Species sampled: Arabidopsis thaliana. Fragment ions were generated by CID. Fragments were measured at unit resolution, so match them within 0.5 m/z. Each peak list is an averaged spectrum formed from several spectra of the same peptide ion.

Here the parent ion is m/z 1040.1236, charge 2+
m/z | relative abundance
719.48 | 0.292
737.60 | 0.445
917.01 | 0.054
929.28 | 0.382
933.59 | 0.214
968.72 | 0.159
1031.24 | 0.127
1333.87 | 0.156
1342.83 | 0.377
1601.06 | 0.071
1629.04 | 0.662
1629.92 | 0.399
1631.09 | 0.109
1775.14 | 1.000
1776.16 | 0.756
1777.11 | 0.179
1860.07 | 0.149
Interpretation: (itraq8)-K(itraq8)LTC(cam)SYPGIK(itraq8)
Posterior probability: 90%
Lower-ranked matches: none in contention
Mods: an iTRAQ 8-plex tag on the N-terminus, an iTRAQ 8-plex tag on K1, carbamidomethylation on C4 and an iTRAQ 8-plex tag on K10; Chemical formula: C73[13C]21H159N22[15N]3O24S; Calculated mass: 2078.2326 Da; Bond coverage: 3 of 9
Peaks accounted for: 968.72 -> y6+ | 1342.83 -> y9+ | 737.60 -> b1+ | 1629.04 -> b9+ | 933.59 -> b3-H2O+ | 1333.87 -> a6+ | 1601.06 -> a9+ | 1031.24 -> precursor-H2O++ | 1629.92 -> b9+ M+1